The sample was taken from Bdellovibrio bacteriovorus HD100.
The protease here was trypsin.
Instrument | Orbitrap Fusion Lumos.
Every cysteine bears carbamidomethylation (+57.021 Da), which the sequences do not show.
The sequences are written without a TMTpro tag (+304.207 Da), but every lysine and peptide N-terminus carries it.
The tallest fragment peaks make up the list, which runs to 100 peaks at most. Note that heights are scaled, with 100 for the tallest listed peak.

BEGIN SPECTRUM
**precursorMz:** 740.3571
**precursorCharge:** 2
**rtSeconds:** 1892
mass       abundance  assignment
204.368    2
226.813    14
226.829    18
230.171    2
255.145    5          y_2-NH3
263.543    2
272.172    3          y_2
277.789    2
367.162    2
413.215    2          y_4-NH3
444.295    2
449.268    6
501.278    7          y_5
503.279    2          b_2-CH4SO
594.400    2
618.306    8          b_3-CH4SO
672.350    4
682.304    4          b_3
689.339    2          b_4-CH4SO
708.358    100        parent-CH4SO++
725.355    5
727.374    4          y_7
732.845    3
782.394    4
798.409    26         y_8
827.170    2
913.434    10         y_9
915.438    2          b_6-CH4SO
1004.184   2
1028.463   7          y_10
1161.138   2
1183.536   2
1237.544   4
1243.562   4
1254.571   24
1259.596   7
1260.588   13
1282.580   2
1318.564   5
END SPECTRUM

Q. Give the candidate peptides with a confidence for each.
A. M[+15.9949]DDAPEASAPR [firm]

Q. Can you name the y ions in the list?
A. y2, y5, y7, y8, y9 and y10.

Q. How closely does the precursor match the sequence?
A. 0.0 ppm, based on a calculated m/z of 740.3571.

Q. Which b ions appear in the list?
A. b3.

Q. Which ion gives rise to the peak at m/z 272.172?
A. Identity of m/z 272.172: y_2 - the last 2 residues (PR), charge 1+.